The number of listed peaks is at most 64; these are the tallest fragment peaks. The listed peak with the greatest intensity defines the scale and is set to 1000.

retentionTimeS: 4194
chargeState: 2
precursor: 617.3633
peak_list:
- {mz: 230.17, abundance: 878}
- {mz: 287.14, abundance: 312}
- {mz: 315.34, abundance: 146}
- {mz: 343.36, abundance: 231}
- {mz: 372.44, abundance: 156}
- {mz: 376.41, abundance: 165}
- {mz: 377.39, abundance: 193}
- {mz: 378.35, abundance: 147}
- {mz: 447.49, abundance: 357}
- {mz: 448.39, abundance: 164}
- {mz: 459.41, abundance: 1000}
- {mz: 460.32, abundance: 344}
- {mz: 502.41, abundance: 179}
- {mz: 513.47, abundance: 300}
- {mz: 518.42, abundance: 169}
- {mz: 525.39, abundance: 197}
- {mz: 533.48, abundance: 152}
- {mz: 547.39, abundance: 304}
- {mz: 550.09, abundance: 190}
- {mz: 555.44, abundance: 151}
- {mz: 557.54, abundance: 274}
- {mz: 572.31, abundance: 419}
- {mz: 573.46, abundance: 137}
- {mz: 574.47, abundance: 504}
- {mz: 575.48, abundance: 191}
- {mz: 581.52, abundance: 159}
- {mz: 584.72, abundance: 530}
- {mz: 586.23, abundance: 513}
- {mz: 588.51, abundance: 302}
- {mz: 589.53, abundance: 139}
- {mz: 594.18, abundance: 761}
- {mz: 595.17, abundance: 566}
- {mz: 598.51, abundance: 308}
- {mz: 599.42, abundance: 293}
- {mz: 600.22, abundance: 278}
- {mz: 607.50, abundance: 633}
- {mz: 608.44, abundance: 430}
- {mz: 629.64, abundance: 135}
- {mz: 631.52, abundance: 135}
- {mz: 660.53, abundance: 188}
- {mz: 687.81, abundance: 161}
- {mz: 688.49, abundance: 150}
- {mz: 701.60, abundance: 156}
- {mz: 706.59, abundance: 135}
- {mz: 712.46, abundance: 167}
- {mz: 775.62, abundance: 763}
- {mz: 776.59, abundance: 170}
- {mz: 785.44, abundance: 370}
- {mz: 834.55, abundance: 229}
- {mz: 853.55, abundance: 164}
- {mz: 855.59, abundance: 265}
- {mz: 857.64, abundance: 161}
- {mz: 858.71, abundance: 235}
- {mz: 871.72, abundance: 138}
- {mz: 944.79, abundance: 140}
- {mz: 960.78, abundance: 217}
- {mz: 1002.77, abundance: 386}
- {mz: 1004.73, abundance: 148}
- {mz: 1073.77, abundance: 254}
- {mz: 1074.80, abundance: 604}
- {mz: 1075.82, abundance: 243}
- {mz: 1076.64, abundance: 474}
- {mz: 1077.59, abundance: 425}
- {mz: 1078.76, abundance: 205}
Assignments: 459.41: y3; 574.47: y4; 857.64: y7; 377.39: b1; 547.39: b3; 660.53: b4; 775.62: b5; 460.32: y3 M+1; 575.48: y4 M+1; 776.59: b5 M+1
Suggested sequence: [+229.1629]-FAVIDRQR [90%]
Modifications: a TMT 6/10/11-plex tag on the N-terminus
Chemical formula: C52[13C]4H93N16[15N]O14
Precursor error: -5.8 ppm
Intensity explained: 20%
Backbone bonds with an ion: 4 of 7
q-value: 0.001
Observed mass: 1232.712 Da
Residues whose order the peaks leave open: A2-V3, R6-R8

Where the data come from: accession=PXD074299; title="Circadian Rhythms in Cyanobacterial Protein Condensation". The biological material was derived from Synechococcus elongatus PCC 7942 = FACHB-805. The proteins had been digested by trypsin. MS2 spectra: CID, acquired on Orbitrap Fusion Lumos. Expect fragment mass errors of up to 0.5 m/z.